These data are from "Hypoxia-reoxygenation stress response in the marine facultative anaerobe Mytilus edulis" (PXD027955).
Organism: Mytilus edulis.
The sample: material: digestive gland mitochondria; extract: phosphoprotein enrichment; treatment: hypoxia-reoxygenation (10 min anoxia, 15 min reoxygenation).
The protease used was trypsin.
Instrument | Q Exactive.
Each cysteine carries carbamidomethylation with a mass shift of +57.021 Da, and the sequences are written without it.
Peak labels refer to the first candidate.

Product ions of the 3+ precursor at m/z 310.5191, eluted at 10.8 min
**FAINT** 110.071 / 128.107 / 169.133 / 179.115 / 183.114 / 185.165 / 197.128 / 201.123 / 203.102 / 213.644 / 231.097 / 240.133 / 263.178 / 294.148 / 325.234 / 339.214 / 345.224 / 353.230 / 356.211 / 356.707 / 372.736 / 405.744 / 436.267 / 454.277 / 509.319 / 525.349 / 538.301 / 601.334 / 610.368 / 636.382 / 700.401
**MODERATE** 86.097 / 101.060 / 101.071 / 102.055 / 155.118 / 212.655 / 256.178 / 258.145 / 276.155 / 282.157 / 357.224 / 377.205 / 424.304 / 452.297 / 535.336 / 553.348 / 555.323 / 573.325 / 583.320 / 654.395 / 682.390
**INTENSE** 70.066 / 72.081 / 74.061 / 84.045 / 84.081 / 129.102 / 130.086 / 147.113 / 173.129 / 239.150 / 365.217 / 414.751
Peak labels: 70.066 imm. P; 72.081 imm. V; 74.061 y1++; 84.045 imm. E-H2O; 84.081 imm. K-NH3; 86.097 imm. L/I; 102.055 imm. E; 129.102 y1-H2O+; 130.086 y1-NH3+; 147.113 y1+; 179.115 b3++; 258.145 y2-H2O+; 276.155 y2+; 339.214 b3-H2O+; 357.224 b3+; 538.301 b5-NH3+; 555.323 b5+; 573.325 y5+; 636.382 b6-H2O+; 654.395 b6+
Sequence: RLSTPVEK
Estimated confidence: low
Next best: RLSPTVEK (low)
The order of two neighbouring residues is in doubt.
Neutral mass: 928.535 Da